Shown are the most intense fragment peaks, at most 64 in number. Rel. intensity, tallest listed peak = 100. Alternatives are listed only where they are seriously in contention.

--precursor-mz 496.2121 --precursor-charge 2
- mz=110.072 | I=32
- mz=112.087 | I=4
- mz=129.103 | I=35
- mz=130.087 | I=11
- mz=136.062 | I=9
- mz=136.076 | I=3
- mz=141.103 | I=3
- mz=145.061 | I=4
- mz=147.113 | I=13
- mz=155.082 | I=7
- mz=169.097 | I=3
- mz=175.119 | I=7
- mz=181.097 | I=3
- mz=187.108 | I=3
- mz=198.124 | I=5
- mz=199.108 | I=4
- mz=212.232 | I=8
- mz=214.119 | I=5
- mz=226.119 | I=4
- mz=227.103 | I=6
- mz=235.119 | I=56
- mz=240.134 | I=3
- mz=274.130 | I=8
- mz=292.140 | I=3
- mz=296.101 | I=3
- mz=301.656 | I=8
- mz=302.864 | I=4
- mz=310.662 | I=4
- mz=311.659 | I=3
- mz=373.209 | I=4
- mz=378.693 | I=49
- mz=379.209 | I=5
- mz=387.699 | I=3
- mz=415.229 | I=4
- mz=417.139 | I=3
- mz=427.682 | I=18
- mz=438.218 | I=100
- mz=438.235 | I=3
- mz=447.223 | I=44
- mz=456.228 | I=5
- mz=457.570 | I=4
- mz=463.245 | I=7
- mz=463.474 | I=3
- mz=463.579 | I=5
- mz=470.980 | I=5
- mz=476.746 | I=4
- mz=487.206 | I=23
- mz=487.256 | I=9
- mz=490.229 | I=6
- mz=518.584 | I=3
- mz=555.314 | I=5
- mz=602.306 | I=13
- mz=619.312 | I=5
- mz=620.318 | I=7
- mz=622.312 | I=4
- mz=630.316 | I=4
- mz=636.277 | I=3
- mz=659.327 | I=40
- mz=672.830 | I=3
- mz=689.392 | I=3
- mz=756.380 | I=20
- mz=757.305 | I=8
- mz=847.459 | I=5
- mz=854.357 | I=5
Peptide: HPGPGS(ph)FGR
Certainty: 99%
PTMs: phosphorylation on S6 | Precursor error: +2.4 ppm | Intensity explained: 51% | Taxon: Homo sapiens | Precursor neutral mass: 990.410 Da
Ions assigned:
- mz=110.072 | I=32 | label=imm. H
- mz=112.087 | I=4 | label=imm. R-NH3
- mz=129.103 | I=35 | label=unassigned
- mz=130.087 | I=11 | label=unassigned
- mz=136.062 | I=9 | label=unassigned
- mz=136.076 | I=3 | label=unassigned
- mz=141.103 | I=3 | label=unassigned
- mz=145.061 | I=4 | label=unassigned
- mz=147.113 | I=13 | label=unassigned
- mz=155.082 | I=7 | label=internal PG
- mz=169.097 | I=3 | label=unassigned
- mz=175.119 | I=7 | label=y1
- mz=181.097 | I=3 | label=unassigned
- mz=187.108 | I=3 | label=unassigned
- mz=198.124 | I=5 | label=unassigned
- mz=199.108 | I=4 | label=unassigned
- mz=212.232 | I=8 | label=unassigned
- mz=214.119 | I=5 | label=unassigned
- mz=226.119 | I=4 | label=unassigned
- mz=227.103 | I=6 | label=unassigned
- mz=235.119 | I=56 | label=b2
- mz=240.134 | I=3 | label=unassigned
- mz=274.130 | I=8 | label=b3-H2O
- mz=292.140 | I=3 | label=b3
- mz=296.101 | I=3 | label=unassigned
- mz=301.656 | I=8 | label=y6-H3PO4 2+
- mz=302.864 | I=4 | label=unassigned
- mz=310.662 | I=4 | label=unassigned
- mz=311.659 | I=3 | label=unassigned
- mz=373.209 | I=4 | label=unassigned
- mz=378.693 | I=49 | label=y8-H3PO4 2+
- mz=379.209 | I=5 | label=y3
- mz=387.699 | I=3 | label=unassigned
- mz=415.229 | I=4 | label=unassigned
- mz=417.139 | I=3 | label=unassigned
- mz=427.682 | I=18 | label=y8 2+
- mz=438.218 | I=100 | label=unassigned
- mz=438.235 | I=3 | label=unassigned
- mz=447.223 | I=44 | label=p-H3PO4 2+
- mz=456.228 | I=5 | label=unassigned
- mz=457.570 | I=4 | label=unassigned
- mz=463.245 | I=7 | label=unassigned
- mz=463.474 | I=3 | label=unassigned
- mz=463.579 | I=5 | label=unassigned
- mz=470.980 | I=5 | label=unassigned
- mz=476.746 | I=4 | label=unassigned
- mz=487.206 | I=23 | label=p-H2O 2+
- mz=487.256 | I=9 | label=unassigned
- mz=490.229 | I=6 | label=unassigned
- mz=518.584 | I=3 | label=unassigned
- mz=555.314 | I=5 | label=unassigned
- mz=602.306 | I=13 | label=y6-H3PO4
- mz=619.312 | I=5 | label=unassigned
- mz=620.318 | I=7 | label=unassigned
- mz=622.312 | I=4 | label=unassigned
- mz=630.316 | I=4 | label=unassigned
- mz=636.277 | I=3 | label=unassigned
- mz=659.327 | I=40 | label=y7-H3PO4
- mz=672.830 | I=3 | label=unassigned
- mz=689.392 | I=3 | label=unassigned
- mz=756.380 | I=20 | label=y8-H3PO4
- mz=757.305 | I=8 | label=y7
- mz=847.459 | I=5 | label=unassigned
- mz=854.357 | I=5 | label=y8

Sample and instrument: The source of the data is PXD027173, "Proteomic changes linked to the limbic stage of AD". Sample from Homo sapiens. Recorded for this sample: material: brain tissue, entorhinal cortex; clinical group: Alzheimer's disease (Braak stage III-IV); extract: Fe(III)-IMAC phosphopeptide enrichment. Cleaved with trypsin. MS2 spectra: HCD, acquired on Q Exactive HF.